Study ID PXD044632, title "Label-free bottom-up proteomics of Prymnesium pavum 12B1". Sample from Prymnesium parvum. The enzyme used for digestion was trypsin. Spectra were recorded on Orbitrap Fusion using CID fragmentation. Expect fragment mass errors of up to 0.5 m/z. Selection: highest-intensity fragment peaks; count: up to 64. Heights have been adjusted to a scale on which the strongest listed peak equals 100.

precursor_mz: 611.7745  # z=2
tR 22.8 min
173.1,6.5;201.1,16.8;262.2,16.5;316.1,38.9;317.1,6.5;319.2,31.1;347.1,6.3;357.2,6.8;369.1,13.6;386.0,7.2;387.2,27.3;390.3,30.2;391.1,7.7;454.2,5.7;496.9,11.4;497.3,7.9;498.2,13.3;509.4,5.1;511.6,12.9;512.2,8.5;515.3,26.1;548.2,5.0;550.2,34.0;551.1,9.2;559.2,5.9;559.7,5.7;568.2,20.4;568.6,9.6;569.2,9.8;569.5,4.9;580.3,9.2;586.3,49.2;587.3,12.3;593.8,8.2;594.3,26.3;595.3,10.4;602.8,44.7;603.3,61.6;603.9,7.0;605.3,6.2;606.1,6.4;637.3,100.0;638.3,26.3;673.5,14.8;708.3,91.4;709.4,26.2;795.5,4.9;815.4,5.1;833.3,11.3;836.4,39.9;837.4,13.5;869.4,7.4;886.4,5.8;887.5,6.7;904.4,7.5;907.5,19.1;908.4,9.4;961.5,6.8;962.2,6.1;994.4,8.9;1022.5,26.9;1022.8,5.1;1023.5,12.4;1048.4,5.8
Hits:
1. SLDAQASC(+57.02)AGSR	firm
Modified residues: carbamidomethylation on C8
Elemental formula: C46H79N17O20S
Calculated monoisotopic mass: 1221.5408 Da
Error: -5.2 ppm
Cleavages seen: 10 of 11
From protein: Uncharacterized protein (AB1Y20_008371, A0AB34IQ26)
Species: Prymnesium parvum
Matched peaks: 173.1 is a2; 201.1 is b2; 262.2 is y2; 316.1 is b3; 319.2 is y3; 369.1 is b4-H2O; 387.2 is b4; 390.3 is y4; 391.1 is y4 M+1; 454.2 is y9^2+; 497.3 is b5-H2O; 498.2 is b5-NH3; 512.2 is y10^2+; 515.3 is b5; 550.2 is y5; 551.1 is y5 M+1; 568.2 is b6-H2O or y11^2+; 586.3 is b6; 587.3 is b6 M+1; 603.3 is p-H2O^2+; 637.3 is y6; 638.3 is y6 M+1; 673.5 is b7; 708.3 is y7; 709.4 is y7 M+1; 815.4 is b8-H2O; 833.3 is b8; 836.4 is y8; 837.4 is y8 M+1; 886.4 is b9-H2O; 887.5 is b9-NH3; 904.4 is b9; 907.5 is y9; 908.4 is y9 M+1; 961.5 is b10; 1022.5 is y10; 1048.4 is b11